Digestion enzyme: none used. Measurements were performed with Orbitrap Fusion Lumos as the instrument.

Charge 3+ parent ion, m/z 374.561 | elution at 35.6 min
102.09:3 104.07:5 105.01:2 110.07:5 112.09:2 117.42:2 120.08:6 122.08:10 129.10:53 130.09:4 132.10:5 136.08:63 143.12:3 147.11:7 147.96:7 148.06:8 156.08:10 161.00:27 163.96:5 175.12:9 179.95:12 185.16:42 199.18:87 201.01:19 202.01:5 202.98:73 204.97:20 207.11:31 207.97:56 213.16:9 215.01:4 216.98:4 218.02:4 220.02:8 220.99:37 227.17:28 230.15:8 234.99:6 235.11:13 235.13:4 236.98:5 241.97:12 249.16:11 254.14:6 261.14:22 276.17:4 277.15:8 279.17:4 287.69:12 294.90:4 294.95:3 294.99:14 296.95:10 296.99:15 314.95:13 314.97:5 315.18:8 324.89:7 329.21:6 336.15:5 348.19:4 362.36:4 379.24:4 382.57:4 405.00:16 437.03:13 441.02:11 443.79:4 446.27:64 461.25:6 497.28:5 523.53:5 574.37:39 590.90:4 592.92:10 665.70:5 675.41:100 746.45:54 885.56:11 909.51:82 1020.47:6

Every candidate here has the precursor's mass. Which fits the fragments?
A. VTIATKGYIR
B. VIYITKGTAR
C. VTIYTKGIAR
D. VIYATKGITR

Candidate D, VIYATKGITR. A count of matched b and y ions gives 1 for A, 4 for B, 1 for C and 9 for D.

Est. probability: 99%
Ion assignments: [(175.12, "y1"), (276.17, "y2"), (446.27, "y4"), (574.37, "y5"), (287.69, "y5^2"), (675.41, "y6"), (746.45, "y7"), (909.51, "y8"), (213.16, "b2"), (279.17, "y5-NH3^2"), (329.21, "y6-H2O^2"), (185.16, "a2"), (336.15, "internal YAT"), (348.19, "internal IYA"), (112.09, "imm R-NH3"), (136.08, "imm Y")]